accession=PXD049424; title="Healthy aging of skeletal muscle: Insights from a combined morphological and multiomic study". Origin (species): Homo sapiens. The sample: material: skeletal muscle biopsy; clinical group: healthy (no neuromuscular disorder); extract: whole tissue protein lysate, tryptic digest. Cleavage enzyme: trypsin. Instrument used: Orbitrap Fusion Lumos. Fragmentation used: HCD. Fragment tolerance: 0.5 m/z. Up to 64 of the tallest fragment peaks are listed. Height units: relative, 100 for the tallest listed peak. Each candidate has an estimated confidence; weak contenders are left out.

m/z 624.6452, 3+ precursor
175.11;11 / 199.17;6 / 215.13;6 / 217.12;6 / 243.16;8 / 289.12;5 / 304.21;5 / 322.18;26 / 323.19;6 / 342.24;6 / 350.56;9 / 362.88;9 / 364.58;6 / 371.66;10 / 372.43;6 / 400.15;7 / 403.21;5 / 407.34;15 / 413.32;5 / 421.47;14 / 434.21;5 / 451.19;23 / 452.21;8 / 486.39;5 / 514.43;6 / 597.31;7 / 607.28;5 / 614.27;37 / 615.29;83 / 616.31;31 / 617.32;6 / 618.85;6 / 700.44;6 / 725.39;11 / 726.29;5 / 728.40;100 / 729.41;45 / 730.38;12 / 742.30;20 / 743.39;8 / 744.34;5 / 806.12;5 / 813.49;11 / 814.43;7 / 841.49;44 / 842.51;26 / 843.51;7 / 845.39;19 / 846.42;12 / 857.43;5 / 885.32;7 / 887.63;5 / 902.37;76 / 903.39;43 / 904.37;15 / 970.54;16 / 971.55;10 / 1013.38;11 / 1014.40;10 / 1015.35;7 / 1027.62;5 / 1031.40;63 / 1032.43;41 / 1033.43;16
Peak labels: 175.11 [y1+], 322.18 [y2+], 371.66 [y5++], 403.21 [b3+], 421.47 [b7++], 434.21 [y3-NH3+], 451.19 [y3+], 452.21 [y3+ iso1], 514.43 [b9++], 614.27 [y4+], 615.29 [b5+], 616.31 [b5+ iso1], 700.44 [a6+], 725.39 [y5-NH3+], 728.40 [b6+], 729.41 [b6+ iso1], 742.30 [y5+], 743.39 [y5+ iso1], 841.49 [b7+], 842.51 [b7+ iso1], 845.39 [y6+], 846.42 [y6+ iso1], 885.32 [y7-NH3+], 902.37 [y7+], 903.39 [y7+ iso1], 970.54 [b8+], 971.55 [b8+ iso1], 1013.38 [y8-H2O+], 1027.62 [b9+], 1031.40 [y8+], 1032.43 [y8+ iso1]
Top hit: FRVPDLLEGCQYEFR
Posterior probability: 99%
Alternative assignments: none
PTMs: none
Bond coverage: 11 of 14
Order taken from the database: F1-V3, P4-D5